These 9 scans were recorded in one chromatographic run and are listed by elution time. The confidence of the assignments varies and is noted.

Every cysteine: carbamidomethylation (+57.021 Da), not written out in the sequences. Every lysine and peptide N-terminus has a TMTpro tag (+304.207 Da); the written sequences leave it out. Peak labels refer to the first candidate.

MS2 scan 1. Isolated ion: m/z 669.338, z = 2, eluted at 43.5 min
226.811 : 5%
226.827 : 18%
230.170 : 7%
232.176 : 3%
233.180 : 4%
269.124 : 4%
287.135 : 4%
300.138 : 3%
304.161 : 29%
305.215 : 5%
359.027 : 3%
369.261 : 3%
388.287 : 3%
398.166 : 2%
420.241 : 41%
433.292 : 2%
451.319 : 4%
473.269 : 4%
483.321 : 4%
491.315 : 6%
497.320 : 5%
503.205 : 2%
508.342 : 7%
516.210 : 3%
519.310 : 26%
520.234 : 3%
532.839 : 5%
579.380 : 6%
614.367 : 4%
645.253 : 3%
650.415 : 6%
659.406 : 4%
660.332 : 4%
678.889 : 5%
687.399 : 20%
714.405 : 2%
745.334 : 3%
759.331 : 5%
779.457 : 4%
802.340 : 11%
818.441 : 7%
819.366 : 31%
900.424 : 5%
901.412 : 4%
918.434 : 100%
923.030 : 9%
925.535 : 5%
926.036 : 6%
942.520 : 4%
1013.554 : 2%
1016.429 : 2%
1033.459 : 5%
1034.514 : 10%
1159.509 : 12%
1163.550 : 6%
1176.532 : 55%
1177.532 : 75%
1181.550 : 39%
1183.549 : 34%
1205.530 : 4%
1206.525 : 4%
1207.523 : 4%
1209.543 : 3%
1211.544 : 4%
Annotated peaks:
ion	m/z
y2-NH3	287.14
int(PAM)	300.14
y2	304.16
intact tag	305.22
b1	420.24
a2	491.32
y4-NH3	503.21
int(PAMSE)	516.21
b2	519.31
y4	520.23
int(PAMSEE)	645.25
a4	659.41
prec-H2O++	660.33
b4	687.40
y7-NH3	802.34
b5	818.44
y7	819.37
y8-H2O	900.42
y8-NH3	901.41
y8	918.43
b7	1034.51
b8	1163.55
Call: DVPAMSEER
ID confidence: firm
Other candidates: nothing close
Explained intensity: 46% | Species: Bdellovibrio bacteriovorus | Neutral mass: 1336.661 Da
Probable second peptide in the scan: KQQAYEAAGK (3+, m/z 669.40): y1 451.32, y2 508.34, y3 579.38, y4 650.42, y5 779.46, y6 942.52, y7 1013.55

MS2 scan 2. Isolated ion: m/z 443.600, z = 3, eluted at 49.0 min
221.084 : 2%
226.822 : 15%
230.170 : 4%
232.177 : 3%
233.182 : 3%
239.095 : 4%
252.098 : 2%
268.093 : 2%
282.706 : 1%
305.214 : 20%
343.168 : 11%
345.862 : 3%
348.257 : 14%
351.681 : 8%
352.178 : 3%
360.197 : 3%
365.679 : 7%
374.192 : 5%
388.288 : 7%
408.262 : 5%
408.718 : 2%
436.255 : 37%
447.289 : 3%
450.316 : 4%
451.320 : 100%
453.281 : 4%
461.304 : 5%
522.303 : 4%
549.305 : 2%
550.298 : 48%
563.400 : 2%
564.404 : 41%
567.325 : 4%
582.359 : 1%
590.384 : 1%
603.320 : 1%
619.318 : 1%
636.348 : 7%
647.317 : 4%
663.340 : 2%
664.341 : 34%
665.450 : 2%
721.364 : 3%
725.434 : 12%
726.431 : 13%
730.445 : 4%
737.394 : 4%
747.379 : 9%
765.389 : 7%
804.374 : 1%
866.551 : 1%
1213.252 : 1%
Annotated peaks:
ion	m/z
y2++	282.71
intact tag	305.21
a1	408.26
b1	436.26
y1	451.32
y2	564.40
a4	636.35
b4-NH3	647.32
b4	664.34
y3	665.45
a5	737.39
b5-H2O	747.38
b5	765.39
Call: MGNGTIK
ID confidence: fair
Other candidates: nothing close
Neutral mass: 1327.778 Da

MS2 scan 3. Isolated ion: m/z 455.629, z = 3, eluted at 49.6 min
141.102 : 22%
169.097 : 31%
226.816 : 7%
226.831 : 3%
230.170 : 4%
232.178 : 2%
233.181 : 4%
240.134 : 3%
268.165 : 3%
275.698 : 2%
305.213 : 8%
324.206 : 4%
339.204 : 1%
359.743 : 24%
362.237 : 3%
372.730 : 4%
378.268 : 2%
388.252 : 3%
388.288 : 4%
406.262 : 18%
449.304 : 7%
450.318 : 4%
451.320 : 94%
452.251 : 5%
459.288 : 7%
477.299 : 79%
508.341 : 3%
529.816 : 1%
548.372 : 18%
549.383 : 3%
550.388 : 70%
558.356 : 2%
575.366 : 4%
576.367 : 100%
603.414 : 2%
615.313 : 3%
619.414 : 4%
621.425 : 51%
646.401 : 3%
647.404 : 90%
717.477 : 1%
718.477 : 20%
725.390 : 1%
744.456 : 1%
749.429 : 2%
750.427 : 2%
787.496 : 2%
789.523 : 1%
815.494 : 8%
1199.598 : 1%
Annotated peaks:
ion	m/z
int(AP-CO)	141.10
int(AP)	169.10
int(APA)	240.13
int(VAP)	268.17
y2++	275.70
intact tag	305.21
int(AVAP)	339.20
y4++	359.74
a1	378.27
b1	406.26
a2	449.30
y1	451.32
b2-H2O	459.29
b2	477.30
a3	548.37
y2	550.39
b3-H2O	558.36
b3	576.37
y3-H2O	603.41
y3	621.43
b4	647.40
y4	718.48
b5	744.46
a6	787.50
b6	815.49
Call: TAVAPAVK
ID confidence: firm
Other candidates: nothing close
Explained intensity: 90% | Species: Bdellovibrio bacteriovorus | Neutral mass: 1363.865 Da

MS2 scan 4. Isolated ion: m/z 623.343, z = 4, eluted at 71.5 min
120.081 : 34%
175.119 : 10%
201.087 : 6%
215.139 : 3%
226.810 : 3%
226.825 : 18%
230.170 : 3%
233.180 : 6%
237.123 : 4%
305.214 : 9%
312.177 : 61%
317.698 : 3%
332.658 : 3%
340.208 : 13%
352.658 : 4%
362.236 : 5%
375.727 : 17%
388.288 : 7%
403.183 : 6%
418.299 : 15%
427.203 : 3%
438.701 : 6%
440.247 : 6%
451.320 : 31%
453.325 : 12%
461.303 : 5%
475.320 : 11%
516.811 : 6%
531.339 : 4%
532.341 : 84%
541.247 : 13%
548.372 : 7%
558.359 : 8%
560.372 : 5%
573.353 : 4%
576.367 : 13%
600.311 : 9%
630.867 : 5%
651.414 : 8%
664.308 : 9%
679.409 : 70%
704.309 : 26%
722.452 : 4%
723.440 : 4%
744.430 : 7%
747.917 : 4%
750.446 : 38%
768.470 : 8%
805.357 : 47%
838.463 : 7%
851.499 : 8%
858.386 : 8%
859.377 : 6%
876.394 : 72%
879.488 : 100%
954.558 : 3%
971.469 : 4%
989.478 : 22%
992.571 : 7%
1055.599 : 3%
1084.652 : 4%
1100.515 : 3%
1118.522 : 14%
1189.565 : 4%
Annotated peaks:
ion	m/z
imm. F	120.08
y1	175.12
intact tag	305.21
y6++	332.66
b1	362.24
b2	475.32
a3	548.37
b3-H2O	558.36
b3	576.37
y6-CH4SO	600.31
y6	664.31
b4	723.44
y11++	747.92
b5	838.46
Call: GITFDTGGLDIKPSSAM(ox)R
ID confidence: good
Other candidates: nothing close
Explained intensity: 14% | Neutral mass: 2489.343 Da
Probable second peptide in the scan: LNFAEIATYNDHR (3+, m/z 623.33): y2 312.18, y3 427.20, b2 532.34, y4 541.25, b3 679.41, y5 704.31, b4 750.45, y6 805.36, y7 876.39, b5 879.49, y8 989.48, b6 992.57, y9 1118.52, y10 1189.57

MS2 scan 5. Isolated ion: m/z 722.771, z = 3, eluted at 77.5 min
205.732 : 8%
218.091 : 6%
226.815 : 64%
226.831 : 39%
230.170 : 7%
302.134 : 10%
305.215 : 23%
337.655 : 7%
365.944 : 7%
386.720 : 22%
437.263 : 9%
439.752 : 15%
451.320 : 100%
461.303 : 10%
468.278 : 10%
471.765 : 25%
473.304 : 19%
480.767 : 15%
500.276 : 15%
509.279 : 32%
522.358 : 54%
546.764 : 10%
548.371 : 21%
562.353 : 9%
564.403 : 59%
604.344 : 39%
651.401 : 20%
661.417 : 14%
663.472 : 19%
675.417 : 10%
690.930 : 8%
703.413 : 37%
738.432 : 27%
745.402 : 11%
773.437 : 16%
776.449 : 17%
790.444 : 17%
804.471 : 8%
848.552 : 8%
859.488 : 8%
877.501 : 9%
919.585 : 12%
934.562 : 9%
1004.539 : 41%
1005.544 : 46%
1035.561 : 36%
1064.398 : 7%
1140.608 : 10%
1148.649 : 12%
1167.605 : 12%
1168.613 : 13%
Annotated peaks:
ion	m/z
intact tag	305.22
y1	451.32
b2	461.30
b3	562.35
y2	564.40
b4	661.42
y3	663.47
b5	776.45
y5	848.55
b6-H2O	859.49
b6	877.50
y6	919.59
b8	1035.56
b9	1148.65
Call: GVTVDTTGLVAGQVLK
ID confidence: firm
Other candidates: nothing close
Explained intensity: 32% | Species: Bdellovibrio bacteriovorus | Neutral mass: 2165.291 Da

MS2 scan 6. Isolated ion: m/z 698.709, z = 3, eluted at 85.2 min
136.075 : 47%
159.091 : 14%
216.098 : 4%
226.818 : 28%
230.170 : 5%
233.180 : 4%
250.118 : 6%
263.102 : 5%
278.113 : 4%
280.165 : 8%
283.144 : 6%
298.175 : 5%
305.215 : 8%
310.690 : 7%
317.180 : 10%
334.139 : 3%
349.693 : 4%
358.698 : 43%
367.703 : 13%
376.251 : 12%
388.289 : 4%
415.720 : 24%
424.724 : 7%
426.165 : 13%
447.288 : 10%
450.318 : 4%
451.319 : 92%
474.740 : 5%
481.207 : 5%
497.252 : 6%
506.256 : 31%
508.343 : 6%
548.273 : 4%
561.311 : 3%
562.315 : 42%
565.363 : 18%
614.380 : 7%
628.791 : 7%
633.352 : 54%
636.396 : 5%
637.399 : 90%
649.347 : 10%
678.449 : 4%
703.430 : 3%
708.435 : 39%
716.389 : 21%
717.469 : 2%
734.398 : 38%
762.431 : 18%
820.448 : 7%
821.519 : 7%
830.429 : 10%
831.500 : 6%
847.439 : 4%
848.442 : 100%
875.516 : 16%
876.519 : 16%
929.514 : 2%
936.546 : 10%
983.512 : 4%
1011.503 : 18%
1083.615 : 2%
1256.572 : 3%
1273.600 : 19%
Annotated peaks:
ion	m/z
imm. Y	136.08
imm. W	159.09
int(TN)	216.10
int(NY-CO)	250.12
int(FD)	263.10
int(NY)	278.11
intact tag	305.22
y2-NH3++	310.69
b1	376.25
int(YFD)	426.17
b2	447.29
y1	451.32
b3	562.32
b4	633.35
y2	637.40
y3	708.44
b5-H2O	716.39
b5	734.40
a6	820.45
y4	821.52
b6-H2O	830.43
b6	848.44
y5	936.55
a7	983.51
b7	1011.50
y6	1083.62
b9-NH3	1256.57
b9	1273.60
Call: AADATNYFDLAWK
ID confidence: firm
Other candidates: nothing close
Explained intensity: 66% | Species: Bdellovibrio bacteriovorus | Neutral mass: 2093.105 Da

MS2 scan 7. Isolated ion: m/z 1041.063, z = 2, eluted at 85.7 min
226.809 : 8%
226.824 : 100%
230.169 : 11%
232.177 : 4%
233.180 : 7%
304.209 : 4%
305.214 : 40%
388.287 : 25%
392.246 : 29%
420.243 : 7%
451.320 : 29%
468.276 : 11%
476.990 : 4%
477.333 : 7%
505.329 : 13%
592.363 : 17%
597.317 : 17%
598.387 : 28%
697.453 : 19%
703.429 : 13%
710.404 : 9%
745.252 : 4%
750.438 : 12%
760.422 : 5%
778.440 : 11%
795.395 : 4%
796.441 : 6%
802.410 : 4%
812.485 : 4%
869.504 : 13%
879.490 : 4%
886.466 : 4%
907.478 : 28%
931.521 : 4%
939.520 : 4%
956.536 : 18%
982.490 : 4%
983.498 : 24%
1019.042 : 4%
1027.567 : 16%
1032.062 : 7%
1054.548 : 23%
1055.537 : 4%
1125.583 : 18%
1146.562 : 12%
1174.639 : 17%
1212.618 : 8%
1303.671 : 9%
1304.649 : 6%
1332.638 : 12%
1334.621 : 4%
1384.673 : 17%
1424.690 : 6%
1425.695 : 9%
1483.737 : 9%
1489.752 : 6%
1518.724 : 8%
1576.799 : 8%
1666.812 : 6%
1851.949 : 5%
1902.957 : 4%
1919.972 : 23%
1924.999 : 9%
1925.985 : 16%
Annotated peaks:
ion	m/z
intact tag	305.21
b1	392.25
y1	451.32
a2	477.33
b2	505.33
b3	592.36
y2	598.39
y3	697.45
b4-H2O	760.42
b4	778.44
y4	812.49
y5	869.50
a5	879.49
b5	907.48
y6-NH3	939.52
y6	956.54
y7	1027.57
prec-H2O++	1032.06
b6	1054.55
b7	1125.58
y8	1174.64
b8	1212.62
y9	1303.67
b10	1384.67
b11	1483.74
y10	1489.75
y11	1576.80
Call: SISWEFASGDVFK
ID confidence: firm
Other candidates: nothing close
Explained intensity: 50% | Species: Bdellovibrio bacteriovorus | Neutral mass: 2080.111 Da

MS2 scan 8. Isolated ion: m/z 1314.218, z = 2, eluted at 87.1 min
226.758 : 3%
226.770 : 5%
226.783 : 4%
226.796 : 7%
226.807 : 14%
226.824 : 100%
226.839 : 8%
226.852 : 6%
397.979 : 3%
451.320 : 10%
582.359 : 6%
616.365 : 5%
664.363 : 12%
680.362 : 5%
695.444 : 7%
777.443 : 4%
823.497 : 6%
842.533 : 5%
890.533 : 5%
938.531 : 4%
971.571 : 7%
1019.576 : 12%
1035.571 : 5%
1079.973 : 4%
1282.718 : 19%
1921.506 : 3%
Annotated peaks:
ion	m/z
y1	451.32
y2	582.36
b3-CH4SO	616.37
b3	680.36
y3	695.44
y4	823.50
b5-CH4SO	842.53
y5	938.53
b6-CH4SO	971.57
b6	1035.57
Call: M(ox)LDILEPTQQTVDQLMK
ID confidence: tentative
Other candidates: MLDILEP(ox)TQQTVDQLMK, speculative
The fragments leave the site open.
Species: Bdellovibrio bacteriovorus | Neutral mass: 2626.421 Da

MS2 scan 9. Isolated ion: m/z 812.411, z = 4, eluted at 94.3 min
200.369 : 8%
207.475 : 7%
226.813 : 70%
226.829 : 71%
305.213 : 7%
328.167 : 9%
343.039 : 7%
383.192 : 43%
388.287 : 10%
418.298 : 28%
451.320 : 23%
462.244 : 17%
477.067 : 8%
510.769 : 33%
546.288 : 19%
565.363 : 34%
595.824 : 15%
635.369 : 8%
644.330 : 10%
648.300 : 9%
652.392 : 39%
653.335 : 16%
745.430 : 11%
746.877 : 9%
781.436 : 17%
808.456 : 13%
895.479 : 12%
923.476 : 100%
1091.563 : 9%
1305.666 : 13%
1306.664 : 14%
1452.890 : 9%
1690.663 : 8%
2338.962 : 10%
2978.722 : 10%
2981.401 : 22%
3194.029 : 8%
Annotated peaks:
ion	m/z
intact tag	305.21
int(DPAV)	383.19
b1	418.30
y1	451.32
b2	565.36
y3-NH3	635.37
y3	652.39
y4	781.44
b4	808.46
y5	895.48
b5	923.48
b7	1091.56
b9	1305.67
b9 13C	1306.66
Call: IFENDPAVDMVMTIVGNSNNESNK
ID confidence: good
Other candidates: nothing close
Explained intensity: 48% | Species: Bdellovibrio bacteriovorus | Neutral mass: 3245.615 Da

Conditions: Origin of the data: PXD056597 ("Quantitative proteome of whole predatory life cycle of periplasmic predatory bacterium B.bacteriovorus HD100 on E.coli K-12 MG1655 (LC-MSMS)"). The sample was taken from Bdellovibrio bacteriovorus HD100. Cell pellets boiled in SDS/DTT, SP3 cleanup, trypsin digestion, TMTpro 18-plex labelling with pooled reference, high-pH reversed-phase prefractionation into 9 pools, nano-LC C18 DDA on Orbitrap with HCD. The sample: strain: HD100 and K-12 MG1655; material: cell pellet; genotype: wild type; medium: Ca/HEPES buffer. The digestion used trypsin. For these measurements the instrument was Orbitrap Fusion Lumos.